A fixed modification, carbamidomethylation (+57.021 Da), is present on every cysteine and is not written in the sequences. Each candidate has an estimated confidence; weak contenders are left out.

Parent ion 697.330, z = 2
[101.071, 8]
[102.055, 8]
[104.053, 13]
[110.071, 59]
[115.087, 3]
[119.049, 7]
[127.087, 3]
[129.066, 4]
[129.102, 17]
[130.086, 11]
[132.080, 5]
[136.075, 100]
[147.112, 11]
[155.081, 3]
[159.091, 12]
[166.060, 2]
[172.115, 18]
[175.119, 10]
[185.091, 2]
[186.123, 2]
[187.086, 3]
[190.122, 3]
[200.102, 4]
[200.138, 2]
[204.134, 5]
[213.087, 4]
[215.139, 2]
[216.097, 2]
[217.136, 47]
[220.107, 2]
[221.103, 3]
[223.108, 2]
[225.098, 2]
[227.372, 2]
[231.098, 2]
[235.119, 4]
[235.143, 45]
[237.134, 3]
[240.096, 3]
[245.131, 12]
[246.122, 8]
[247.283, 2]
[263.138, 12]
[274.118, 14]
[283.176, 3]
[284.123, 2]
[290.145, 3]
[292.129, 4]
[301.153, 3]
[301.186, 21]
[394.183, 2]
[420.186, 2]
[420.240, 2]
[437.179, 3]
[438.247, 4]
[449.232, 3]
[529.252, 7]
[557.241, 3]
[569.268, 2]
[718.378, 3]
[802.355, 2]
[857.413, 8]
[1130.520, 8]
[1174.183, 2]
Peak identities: [(147.112, "y1 +K"), (204.134, "y2 +G"), (301.186, "y3 +P"), (438.247, "y4 +H"), (263.138, "b2 +YV"), (129.102, "y1-H2O"), (130.086, "y1-NH3"), (186.123, "y2-H2O"), (283.176, "y3-H2O"), (235.143, "a2"), (127.087, "internal-PG-CO"), (155.081, "internal-PG"), (235.119, "internal-HP"), (246.122, "internal-SW-CO"), (274.118, "internal-SW"), (292.129, "internal-YQ"), (394.183, "internal-QQH"), (420.186, "internal-YQQ"), (437.179, "internal-SWY"), (557.241, "internal-YQQH"), (101.071, "imm. Q"), (110.071, "imm. H"), (136.075, "imm. Y"), (159.091, "imm. W")]
Best match: YVSWYQQHPGK selected as M+1, 0.75 / YVSWYQ(deam)QHPGK, 0.10 / YVSWYQQ(deam)HPGK, 0.05
Precursor neutral mass: 1392.645 Da (M+1 peak)

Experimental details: Taxon: Homo sapiens. Recorded for this sample: material: colon mucosa biopsy (sigmoid); clinical group: healthy control; method: nanoLC C18, Q Exactive Plus, positive DDA, label-free. Fragmentation mode: HCD.